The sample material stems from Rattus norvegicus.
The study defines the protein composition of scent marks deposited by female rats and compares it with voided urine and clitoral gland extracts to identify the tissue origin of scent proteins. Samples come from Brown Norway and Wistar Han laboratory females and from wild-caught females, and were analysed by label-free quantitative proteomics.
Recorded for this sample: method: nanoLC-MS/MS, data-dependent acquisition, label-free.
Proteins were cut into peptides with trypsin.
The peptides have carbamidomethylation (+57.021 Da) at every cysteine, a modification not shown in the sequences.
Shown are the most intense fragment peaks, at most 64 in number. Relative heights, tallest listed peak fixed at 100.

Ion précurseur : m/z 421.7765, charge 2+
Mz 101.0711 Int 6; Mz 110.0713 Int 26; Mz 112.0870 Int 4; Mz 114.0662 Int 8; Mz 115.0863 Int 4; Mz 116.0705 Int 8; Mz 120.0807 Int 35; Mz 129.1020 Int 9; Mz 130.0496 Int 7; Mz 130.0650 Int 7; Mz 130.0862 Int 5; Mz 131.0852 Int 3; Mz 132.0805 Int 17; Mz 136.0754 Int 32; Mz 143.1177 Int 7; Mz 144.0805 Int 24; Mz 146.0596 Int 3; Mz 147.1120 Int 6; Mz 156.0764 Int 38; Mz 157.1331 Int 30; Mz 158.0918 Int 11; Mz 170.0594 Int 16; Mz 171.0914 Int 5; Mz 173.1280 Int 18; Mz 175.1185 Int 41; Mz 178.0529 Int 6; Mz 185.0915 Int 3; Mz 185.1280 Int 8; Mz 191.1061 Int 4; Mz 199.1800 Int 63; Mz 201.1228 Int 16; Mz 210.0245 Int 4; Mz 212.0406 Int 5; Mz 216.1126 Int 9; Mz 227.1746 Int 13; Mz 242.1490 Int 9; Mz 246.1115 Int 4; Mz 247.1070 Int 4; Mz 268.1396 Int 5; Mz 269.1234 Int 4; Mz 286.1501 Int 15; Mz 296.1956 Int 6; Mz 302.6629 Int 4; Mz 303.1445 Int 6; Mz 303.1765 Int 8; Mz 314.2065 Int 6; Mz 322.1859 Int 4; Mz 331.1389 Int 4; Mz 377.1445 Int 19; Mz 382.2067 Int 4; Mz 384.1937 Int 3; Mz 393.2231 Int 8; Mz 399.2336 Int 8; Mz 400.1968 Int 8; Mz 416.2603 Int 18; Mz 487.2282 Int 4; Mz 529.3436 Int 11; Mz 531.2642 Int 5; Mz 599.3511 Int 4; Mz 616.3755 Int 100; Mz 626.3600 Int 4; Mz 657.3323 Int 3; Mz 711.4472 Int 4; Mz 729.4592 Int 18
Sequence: LLSLLQR (25%); else LLSILQR (25%); else LLSLIQR (25%); else LISLLQR (25%)
Mass alone cannot separate the I and L versions.
Observed mass: 841.538 Da
What each peak is, assuming the first: y1 = 175.1185, y2 = 303.1765, y3 = 416.2603, y4 = 529.3436, y5 = 616.3755, y6 = 729.4592, b2 = 227.1746, b3 = 314.2065, y1-NH3 = 158.0918, y2-NH3 = 286.1501, y3-NH3 = 399.2336, y5-NH3 = 599.3511, y6-H2O = 711.4472, b3-H2O = 296.1956, a2 = 199.1800, LS-CO internal = 173.1280, LS internal = 201.1228, LQ internal = 242.1490, imm Q = 101.0711, imm R-NH3 = 112.0870